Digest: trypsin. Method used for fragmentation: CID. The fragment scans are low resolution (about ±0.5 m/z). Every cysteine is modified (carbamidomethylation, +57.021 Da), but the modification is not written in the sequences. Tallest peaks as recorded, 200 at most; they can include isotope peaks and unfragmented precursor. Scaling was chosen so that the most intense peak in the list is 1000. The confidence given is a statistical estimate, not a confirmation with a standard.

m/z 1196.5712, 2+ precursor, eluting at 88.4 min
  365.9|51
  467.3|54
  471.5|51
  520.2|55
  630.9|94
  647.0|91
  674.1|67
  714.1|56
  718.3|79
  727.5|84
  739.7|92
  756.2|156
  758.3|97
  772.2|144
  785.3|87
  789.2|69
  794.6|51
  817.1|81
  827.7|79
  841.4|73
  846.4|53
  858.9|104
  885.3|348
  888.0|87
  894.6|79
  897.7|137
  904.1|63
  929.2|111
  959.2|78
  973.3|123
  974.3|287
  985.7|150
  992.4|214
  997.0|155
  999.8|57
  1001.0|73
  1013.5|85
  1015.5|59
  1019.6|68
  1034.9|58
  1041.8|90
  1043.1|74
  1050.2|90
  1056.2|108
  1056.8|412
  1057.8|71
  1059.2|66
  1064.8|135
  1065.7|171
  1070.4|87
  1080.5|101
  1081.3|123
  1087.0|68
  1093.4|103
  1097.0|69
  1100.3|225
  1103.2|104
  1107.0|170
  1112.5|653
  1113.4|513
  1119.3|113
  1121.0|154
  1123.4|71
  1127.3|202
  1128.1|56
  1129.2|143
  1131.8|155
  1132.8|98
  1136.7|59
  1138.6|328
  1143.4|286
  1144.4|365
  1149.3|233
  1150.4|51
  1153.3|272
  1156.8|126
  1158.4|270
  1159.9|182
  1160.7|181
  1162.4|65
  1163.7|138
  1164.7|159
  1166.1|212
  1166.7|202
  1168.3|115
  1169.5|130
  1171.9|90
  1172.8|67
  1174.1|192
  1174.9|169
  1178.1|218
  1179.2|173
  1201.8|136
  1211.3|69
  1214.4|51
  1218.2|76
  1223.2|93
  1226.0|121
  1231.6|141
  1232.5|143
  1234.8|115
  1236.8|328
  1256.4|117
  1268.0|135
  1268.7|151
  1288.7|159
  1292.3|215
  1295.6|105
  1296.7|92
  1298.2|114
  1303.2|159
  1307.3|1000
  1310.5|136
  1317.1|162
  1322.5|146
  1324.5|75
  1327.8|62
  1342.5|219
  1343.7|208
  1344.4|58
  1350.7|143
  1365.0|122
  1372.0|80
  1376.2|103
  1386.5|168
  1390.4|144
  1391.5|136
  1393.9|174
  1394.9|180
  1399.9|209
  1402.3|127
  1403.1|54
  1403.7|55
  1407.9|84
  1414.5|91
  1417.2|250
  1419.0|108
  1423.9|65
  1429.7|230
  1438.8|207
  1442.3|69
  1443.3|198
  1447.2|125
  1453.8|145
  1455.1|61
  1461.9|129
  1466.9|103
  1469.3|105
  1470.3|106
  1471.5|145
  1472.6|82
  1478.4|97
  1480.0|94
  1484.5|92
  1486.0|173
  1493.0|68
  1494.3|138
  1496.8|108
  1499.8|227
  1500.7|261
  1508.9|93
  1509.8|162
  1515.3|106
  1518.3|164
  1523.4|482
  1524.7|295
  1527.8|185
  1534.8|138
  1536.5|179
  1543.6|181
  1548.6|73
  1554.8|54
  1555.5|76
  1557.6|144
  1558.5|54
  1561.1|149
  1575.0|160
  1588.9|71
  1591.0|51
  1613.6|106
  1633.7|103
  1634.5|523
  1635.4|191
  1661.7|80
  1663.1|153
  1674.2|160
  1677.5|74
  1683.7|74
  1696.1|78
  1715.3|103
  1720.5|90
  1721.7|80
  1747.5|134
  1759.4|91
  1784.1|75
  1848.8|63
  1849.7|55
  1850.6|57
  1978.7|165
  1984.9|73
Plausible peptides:
  ELWDTLYQ(deam)LETDKFEFGEK (confidence 0.30)
Annotated peaks:
756.2: y6
758.3: b6
1050.2: b8
1100.3: y9
1211.3: y10-H2O
1292.3: b10
1324.5: y11-H2O
1342.5: y11
1343.7: y11 13C
1471.5: y12
1472.6: y12 13C
1634.5: y13
1635.4: y13 13C
1747.5: y14
1848.8: y15
1849.7: y15 13C